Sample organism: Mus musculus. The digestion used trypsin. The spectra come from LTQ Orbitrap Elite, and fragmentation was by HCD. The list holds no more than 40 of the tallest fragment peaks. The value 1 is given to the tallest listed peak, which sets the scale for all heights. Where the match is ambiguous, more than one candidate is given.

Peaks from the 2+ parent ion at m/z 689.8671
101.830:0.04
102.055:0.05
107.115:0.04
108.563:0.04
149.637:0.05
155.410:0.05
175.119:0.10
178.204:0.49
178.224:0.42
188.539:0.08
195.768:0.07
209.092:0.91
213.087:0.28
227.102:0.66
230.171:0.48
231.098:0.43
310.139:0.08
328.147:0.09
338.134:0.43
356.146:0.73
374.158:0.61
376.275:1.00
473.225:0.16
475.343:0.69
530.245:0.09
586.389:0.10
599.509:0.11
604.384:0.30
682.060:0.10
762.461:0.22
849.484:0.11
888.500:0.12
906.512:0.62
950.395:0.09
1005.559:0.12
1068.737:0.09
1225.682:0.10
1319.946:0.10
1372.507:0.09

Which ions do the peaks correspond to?
102.055	E immonium
213.087	TE-H2O internal
227.102	b2-H2O
230.171	intact tag
231.098	TE internal
356.146	b3-H2O
374.158	b3
376.275	y1
473.225	b4
475.343	y2
530.245	b5
604.384	y3
762.461	y5
849.484	y6
888.500	y7-H2O
906.512	y7
1005.559	y8

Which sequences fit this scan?
[Acetyl]-TTEVGSASEVK[TMT6plex] (confidence 0.99)